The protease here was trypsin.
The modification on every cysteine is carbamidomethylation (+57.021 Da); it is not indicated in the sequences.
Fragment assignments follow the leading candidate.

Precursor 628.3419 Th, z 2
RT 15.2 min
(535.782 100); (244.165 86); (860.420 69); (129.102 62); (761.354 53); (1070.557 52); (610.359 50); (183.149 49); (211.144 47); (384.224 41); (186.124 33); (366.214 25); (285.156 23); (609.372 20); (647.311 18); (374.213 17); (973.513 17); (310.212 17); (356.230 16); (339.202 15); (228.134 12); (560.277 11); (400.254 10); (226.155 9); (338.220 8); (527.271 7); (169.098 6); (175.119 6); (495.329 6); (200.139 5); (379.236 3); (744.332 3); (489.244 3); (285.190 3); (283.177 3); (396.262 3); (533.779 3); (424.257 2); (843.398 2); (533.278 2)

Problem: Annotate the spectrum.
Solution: y1 +R = 175.12 | y4 +AAG = 374.21 | y5 +D = 489.24 | y6 +A = 560.28 | y7 +S = 647.31 | y8 +N = 761.35 | y9 +V = 860.42 | y10 +I = 973.51 | y11 +P = 1070.56 | y11^2 = 535.78 | b2 +GK = 186.12 | b3 +P = 283.18 | b4 +I = 396.26 | b5 +V = 495.33 | b6 +N = 609.37 | b8^2 +SA = 384.22 | y8-NH3 = 744.33 | y9-NH3 = 843.40 | y11-NH3^2 = 527.27 | b2-NH3 = 169.10 | b4-NH3 = 379.24 | internal-PI-CO = 183.15 | internal-PI = 211.14 | internal-KP = 226.16 | internal-PIV = 310.21 | internal-PIVN = 424.26

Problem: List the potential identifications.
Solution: GKPIVNSADAAGR (near certain)